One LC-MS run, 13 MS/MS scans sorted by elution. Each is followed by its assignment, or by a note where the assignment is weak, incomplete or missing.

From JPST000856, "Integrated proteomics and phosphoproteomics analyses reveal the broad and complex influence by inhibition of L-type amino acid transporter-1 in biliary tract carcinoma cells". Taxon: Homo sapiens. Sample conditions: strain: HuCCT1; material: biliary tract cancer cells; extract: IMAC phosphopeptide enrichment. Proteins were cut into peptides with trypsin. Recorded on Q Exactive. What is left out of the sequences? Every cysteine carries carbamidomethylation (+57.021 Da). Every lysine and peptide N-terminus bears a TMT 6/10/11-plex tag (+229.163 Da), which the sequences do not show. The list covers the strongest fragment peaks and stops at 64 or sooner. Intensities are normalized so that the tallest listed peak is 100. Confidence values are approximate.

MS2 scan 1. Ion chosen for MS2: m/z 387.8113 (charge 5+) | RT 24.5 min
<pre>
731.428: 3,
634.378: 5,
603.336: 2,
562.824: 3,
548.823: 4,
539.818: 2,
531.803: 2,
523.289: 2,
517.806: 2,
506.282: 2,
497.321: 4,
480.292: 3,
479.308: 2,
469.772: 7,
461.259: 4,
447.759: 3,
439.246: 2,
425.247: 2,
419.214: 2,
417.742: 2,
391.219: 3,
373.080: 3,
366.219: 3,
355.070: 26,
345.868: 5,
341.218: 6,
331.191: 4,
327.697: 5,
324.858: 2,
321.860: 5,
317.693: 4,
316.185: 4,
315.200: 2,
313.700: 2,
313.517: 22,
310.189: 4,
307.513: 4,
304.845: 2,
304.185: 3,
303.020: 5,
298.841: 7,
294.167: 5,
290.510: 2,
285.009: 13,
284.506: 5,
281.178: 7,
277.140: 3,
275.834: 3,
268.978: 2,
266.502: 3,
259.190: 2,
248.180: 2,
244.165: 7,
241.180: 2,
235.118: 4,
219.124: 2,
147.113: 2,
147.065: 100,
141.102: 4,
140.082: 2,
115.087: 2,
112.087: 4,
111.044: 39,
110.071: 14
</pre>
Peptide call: none found

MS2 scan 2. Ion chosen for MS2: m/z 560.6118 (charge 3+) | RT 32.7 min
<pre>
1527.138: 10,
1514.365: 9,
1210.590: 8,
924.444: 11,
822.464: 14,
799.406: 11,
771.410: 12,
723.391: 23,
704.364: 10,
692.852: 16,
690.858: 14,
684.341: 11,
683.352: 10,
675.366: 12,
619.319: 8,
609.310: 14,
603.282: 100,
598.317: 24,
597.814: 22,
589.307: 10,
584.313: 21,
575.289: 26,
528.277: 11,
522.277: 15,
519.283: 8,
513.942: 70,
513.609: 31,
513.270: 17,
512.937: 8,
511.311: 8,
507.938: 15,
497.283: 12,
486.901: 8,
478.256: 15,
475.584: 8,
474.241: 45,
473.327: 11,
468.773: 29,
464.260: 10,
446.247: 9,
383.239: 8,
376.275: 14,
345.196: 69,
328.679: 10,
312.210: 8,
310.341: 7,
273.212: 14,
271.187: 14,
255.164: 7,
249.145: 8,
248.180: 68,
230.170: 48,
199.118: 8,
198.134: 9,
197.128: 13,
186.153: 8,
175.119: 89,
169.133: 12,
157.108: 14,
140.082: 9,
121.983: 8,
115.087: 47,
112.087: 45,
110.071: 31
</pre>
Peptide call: no reliable match

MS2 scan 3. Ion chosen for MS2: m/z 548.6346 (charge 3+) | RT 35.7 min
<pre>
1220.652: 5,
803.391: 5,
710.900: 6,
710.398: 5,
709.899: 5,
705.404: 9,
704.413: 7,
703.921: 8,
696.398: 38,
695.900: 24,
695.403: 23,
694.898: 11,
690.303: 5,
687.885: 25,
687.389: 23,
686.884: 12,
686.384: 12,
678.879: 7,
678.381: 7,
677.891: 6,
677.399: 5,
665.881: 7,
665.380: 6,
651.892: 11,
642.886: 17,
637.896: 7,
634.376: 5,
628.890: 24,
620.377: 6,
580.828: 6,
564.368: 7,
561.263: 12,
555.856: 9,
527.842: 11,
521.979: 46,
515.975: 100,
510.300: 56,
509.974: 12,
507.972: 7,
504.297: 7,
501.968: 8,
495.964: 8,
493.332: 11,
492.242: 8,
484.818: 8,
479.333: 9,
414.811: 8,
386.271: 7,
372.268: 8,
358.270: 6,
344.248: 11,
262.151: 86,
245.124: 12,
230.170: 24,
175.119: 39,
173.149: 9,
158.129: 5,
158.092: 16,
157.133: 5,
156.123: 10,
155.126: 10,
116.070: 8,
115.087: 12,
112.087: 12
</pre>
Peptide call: RKLES[+79.9663]TESR
Est. probability: 0.99
Matched intensity: 41% | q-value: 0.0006
Marked peaks: 112.087 [imm(R-17)] | 158.092 [y1-17] | 175.119 [y1] | 230.170 [tag ion] | 245.124 [y2-17] | 262.151 [y2] | 372.268 [b2^2] | 386.271 [b1] | 484.818 [b4-17^2] | 492.242 [y4] | 493.332 [b4^2] | 515.975 [parent-98^3] | 527.842 [b5-98^2] | 561.263 [y5-98] | 580.828 [y8-98^2] | 642.886 [b7-98^2] | 690.303 [y6-98] | 803.391 [y7-98]

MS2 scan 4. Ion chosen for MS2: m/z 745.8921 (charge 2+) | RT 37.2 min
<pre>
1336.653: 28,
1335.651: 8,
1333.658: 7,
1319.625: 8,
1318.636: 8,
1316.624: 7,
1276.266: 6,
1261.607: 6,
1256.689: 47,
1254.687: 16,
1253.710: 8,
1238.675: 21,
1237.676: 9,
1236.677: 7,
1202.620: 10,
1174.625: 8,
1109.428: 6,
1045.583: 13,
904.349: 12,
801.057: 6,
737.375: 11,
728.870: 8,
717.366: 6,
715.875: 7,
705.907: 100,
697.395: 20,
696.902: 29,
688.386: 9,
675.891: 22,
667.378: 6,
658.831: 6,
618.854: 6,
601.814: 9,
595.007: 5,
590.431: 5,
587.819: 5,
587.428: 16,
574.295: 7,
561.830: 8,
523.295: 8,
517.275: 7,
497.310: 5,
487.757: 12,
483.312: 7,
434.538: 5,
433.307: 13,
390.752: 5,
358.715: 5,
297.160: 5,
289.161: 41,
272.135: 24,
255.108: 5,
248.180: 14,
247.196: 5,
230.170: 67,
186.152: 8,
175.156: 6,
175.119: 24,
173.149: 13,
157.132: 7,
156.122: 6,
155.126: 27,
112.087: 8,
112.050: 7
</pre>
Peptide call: KSY[+79.9663]GVENR
Est. probability: 0.95
Matched intensity: 34%
Marked peaks: 112.087 [imm(R-17)] | 175.119 [y1] | 230.170 [tag ion] | 272.135 [y2-17] | 289.161 [y2] | 487.757 [b4^2] | 517.275 [y4] | 574.295 [y5] | 587.428 [b1] | 601.814 [b6^2] | 658.831 [b7^2] | 696.902 [parent-98^2] | 737.375 [parent-17^2] | 904.349 [y7] | 1174.625 [a6] | 1202.620 [b6]

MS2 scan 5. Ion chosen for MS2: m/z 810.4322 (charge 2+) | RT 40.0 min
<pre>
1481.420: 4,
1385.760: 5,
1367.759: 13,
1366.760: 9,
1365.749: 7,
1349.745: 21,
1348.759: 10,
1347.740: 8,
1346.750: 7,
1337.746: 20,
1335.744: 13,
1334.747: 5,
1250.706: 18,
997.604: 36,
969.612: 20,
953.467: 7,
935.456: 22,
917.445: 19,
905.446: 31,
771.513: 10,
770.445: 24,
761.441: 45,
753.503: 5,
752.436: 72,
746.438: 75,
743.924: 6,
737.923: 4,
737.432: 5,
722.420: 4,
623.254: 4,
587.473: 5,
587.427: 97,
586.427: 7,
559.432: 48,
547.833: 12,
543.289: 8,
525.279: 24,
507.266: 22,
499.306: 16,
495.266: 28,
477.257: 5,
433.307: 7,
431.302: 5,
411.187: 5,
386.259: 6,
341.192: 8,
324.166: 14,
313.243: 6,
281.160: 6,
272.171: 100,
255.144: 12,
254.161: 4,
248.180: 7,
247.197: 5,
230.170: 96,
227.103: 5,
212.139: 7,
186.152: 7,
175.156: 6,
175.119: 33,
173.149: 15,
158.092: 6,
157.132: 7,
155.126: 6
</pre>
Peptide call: unidentified

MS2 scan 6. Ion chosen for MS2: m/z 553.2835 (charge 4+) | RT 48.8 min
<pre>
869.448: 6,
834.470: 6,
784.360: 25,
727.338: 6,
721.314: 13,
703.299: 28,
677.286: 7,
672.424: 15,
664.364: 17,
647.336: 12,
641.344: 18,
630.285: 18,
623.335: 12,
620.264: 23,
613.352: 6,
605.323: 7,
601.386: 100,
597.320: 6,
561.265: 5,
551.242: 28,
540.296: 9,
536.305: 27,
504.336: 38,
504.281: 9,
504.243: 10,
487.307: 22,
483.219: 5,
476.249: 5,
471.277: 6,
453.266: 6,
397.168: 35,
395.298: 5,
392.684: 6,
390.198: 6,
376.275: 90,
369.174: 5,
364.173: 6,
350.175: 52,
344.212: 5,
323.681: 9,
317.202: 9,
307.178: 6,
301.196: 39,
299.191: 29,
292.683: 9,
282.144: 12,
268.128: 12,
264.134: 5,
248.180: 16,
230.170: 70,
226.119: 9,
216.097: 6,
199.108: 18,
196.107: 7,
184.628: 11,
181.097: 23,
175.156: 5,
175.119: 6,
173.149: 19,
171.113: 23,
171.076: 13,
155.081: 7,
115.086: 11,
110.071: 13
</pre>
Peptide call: S[+79.9663]PGSTPTTPTSSQAPQK
Est. probability: 0.98
Matched intensity: 55%
Marked peaks: 155.081 [int. PG] | 171.113 [int. TP-28] | 181.097 [int. TP-18] | 199.108 [int. TP] | 216.097 [int. SQ] | 226.119 [int. PQ] | 230.170 [tag ion] | 292.683 [y3-17^2] | 301.196 [y3^2] | 369.174 [a1] | 376.275 [y1] | 397.168 [b1] | 453.266 [b3-98] | 487.307 [y2-17] | 504.336 [y2] | 540.296 [b4-98] | 551.242 [b3] | 601.386 [y3] | 620.264 [b4-18] | 641.344 [b5-98] | 672.424 [y4] | 721.314 [b5-18]

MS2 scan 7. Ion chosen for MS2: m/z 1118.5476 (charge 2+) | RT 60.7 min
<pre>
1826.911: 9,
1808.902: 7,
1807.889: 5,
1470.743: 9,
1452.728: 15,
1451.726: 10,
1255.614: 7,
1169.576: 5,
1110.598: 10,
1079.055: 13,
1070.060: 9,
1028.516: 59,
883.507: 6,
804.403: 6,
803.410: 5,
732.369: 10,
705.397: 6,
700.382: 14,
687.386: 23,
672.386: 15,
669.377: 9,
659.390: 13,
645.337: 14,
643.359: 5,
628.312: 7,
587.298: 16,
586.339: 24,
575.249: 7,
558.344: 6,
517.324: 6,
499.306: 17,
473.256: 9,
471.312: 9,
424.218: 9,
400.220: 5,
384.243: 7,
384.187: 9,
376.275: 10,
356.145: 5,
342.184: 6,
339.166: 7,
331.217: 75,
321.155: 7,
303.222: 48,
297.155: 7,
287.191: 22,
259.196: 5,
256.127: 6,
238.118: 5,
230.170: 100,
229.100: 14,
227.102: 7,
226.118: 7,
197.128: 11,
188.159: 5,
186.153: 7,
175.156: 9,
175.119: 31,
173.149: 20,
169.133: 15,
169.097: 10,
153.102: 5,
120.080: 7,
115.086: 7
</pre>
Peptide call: TPASTPVSGT[+79.9663]PQASPMIER
Est. probability: 0.75
Runners-up: TPASTPVS[+79.9663]GTPQASPMIER - 0.25
These differ only in where the modification sits.
Marked peaks (best match): 169.097 [int. PA] | 169.133 [int. PV-28] | 175.119 [y1] | 197.128 [int. PV] | 226.118 [int. PQ] | 229.100 [int. PM] | 230.170 [tag ion] | 238.118 [int. PAS-18] | 256.127 [int. PAS] | 297.155 [int. PQA] | 303.222 [a1] | 331.217 [b1] | 342.184 [int. PMI] | 384.187 [int. PQAS] | 400.220 [y3-17] | 471.312 [a3] | 499.306 [b3] | 558.344 [a4] | 586.339 [b4] | 628.312 [y5-17] | 645.337 [y5] | 659.390 [a5] | 669.377 [b5-18] | 687.386 [b5] | 732.369 [y6] | 803.410 [y7] | 883.507 [b7] | 1028.516 [y9] | 1110.598 [b10-98] | 1255.614 [y12-98] | 1451.726 [y14-98] | 1452.728 [y14-98+i] | 1807.889 [y18-98] | 1808.902 [y18-98+i]

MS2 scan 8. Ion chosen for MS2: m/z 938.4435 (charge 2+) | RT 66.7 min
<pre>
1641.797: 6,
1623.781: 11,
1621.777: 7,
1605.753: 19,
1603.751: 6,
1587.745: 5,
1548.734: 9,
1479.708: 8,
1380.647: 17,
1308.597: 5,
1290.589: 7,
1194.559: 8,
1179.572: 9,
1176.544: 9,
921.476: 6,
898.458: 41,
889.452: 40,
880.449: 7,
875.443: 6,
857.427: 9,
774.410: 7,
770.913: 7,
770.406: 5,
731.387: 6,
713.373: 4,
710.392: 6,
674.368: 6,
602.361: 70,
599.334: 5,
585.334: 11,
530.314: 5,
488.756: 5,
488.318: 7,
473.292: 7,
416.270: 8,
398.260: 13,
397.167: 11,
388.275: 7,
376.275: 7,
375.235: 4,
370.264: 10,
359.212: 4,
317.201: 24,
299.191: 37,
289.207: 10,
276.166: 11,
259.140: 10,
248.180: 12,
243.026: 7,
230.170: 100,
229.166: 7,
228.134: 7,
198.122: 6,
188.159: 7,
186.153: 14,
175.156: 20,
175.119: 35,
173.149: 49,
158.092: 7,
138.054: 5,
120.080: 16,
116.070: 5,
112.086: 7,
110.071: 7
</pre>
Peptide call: SVGGS[+79.9663]GGGSFGDNLVTR
Est. probability: 0.65
Runners-up: SVGGSGGGS[+79.9663]FGDNLVTR - 0.30; S[+79.9663]VGGSGGGSFGDNLVTR - 0.05
These differ only in where the modification sits.
Marked peaks (best match): 112.086 [imm(R-17)] | 120.080 [imm(F)] | 158.092 [y1-17] | 175.119 [y1] | 228.134 [int. NL] | 230.170 [tag ion] | 259.140 [y2-17] | 276.166 [y2] | 289.207 [a1] | 317.201 [b1] | 375.235 [y3] | 388.275 [a2] | 398.260 [b2-18] | 416.270 [b2] | 473.292 [b3] | 488.318 [y4] | 530.314 [b4] | 585.334 [y5-17] | 599.334 [b5-98] | 602.361 [y5] | 713.373 [b7-98] | 770.406 [b8-98] | 774.410 [y7] | 857.427 [b9-98] | 889.452 [parent-98^2] | 921.476 [y8] | 1176.544 [b12-98] | 1179.572 [y12] | 1290.589 [b13-98]

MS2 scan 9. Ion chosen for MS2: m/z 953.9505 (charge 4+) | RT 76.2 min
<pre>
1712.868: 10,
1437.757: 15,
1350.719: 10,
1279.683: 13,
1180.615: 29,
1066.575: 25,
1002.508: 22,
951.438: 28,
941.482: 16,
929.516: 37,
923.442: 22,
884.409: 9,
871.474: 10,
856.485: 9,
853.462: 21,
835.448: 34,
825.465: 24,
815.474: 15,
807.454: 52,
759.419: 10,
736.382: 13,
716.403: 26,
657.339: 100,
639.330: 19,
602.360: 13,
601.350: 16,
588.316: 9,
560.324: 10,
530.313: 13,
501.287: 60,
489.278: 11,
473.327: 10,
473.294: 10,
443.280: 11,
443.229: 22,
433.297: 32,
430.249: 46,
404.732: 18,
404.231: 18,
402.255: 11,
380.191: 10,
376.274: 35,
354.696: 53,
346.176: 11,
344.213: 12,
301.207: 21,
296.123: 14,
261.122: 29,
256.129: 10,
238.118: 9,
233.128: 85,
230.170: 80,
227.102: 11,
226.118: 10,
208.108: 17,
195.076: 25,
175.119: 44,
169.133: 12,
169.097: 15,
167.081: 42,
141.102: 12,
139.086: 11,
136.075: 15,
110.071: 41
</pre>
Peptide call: AEASS[+79.9663]PVPYLS[+79.9663]PETNPASSTSAVNHNVNLTNVR
Est. probability: 0.65
Runners-up: AEASS[+79.9663]PVPY[+79.9663]LSPETNPASSTSAVNHNVNLTNVR - 0.15; AEASS[+79.9663]PVPYLSPET[+79.9663]NPASSTSAVNHNVNLTNVR - 0.10
These differ only in where the modification sits.
Marked peaks (best match): 110.071 [imm(H)] | 136.075 [imm(Y)] | 141.102 [int. PA-28] | 169.097 [int. PA] | 175.119 [y1] | 227.102 [int. PE] | 230.170 [tag ion] | 233.128 [int. PY-28] | 238.118 [int. PAS-18] | 256.129 [int. PAS] | 261.122 [int. PY] | 301.207 [b1] | 402.255 [a2] | 430.249 [b2] | 473.294 [a3] | 489.278 [y4] | 501.287 [b3] | 560.324 [a4] | 588.316 [b4] | 602.360 [y5] | 657.339 [b5-98] | 716.403 [y6] | 815.474 [y7] | 853.462 [b7-98] | 923.442 [a7] | 929.516 [y8] | 951.438 [b7] | 1066.575 [y9] | 1180.615 [y10] | 1279.683 [y11] | 1350.719 [y12] | 1437.757 [y13] | 1712.868 [y16]

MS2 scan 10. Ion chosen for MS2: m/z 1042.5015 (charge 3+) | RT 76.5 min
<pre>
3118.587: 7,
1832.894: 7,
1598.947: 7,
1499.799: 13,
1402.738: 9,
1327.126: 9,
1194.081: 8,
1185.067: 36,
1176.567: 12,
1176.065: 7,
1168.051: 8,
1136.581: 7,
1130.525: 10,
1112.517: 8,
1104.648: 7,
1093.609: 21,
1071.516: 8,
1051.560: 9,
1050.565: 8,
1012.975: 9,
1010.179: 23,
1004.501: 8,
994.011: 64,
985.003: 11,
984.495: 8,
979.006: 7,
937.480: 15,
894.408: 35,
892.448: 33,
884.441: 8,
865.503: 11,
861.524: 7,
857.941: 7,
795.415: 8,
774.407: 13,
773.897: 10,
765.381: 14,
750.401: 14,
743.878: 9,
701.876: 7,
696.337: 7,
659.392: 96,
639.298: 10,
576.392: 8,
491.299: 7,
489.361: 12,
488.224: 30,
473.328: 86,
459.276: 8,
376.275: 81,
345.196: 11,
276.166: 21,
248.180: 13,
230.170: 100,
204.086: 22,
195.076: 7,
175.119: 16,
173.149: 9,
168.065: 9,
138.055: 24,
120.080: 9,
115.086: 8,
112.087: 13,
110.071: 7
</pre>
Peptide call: DRENQEEFLRAPS[+79.9663]PMEIDPADK
Est. probability: 0.90
Matched intensity: 42% | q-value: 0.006
Marked peaks: 112.087 [imm(R-17)] | 120.080 [imm(F)] | 230.170 [tag ion] | 345.196 [b1] | 376.275 [y1] | 491.299 [y2] | 639.298 [b8^2] | 659.392 [y4] | 765.381 [b10-17^2] | 773.897 [b10^2] | 774.407 [y5] | 857.941 [b12^2] | 892.448 [b13-98^2] | 1112.517 [b7-18] | 1130.525 [b7] | 1168.051 [b17-17^2] | 1176.567 [b17^2] | 1185.067 [b18-98^2]

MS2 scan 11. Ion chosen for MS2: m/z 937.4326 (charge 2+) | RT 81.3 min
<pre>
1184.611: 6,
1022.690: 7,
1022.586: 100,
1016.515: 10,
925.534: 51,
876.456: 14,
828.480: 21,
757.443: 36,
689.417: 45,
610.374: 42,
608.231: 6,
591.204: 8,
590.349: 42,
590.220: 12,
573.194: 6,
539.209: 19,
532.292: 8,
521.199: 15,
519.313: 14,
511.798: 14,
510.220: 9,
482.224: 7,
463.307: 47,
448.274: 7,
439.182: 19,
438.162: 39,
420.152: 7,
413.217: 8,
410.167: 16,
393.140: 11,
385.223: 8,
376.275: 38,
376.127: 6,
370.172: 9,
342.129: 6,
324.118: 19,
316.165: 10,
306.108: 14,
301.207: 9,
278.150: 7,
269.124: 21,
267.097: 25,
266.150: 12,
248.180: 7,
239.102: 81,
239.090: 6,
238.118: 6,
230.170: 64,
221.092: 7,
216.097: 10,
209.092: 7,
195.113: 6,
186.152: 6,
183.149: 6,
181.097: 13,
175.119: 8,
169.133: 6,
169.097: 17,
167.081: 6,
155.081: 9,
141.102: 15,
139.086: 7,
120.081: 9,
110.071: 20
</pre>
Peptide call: unidentified

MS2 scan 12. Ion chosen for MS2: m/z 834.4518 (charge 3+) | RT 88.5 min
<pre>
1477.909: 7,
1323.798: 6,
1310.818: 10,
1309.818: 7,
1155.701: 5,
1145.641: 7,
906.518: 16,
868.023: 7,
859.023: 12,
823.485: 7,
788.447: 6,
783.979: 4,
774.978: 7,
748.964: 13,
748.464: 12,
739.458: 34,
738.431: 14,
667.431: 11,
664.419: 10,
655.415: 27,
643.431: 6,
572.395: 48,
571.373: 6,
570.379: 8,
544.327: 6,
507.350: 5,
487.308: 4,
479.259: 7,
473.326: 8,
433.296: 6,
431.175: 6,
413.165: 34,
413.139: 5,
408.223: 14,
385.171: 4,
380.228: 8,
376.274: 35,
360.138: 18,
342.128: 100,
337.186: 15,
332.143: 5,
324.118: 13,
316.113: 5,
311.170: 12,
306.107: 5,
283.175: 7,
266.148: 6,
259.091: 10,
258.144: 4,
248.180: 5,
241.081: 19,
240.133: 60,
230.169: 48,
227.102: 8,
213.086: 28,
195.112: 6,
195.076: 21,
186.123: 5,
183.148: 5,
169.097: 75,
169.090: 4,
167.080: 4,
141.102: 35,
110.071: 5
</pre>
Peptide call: unidentified

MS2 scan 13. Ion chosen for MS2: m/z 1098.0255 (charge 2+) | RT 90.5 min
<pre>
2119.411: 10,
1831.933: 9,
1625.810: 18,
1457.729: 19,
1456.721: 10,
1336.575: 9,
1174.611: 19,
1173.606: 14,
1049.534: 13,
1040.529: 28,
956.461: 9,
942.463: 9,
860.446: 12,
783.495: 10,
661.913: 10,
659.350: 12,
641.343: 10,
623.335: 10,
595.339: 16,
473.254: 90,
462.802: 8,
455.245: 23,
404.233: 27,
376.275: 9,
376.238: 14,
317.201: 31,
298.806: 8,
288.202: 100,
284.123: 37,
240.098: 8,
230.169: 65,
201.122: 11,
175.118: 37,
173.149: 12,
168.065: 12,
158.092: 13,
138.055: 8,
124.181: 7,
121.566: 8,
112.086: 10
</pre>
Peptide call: unidentified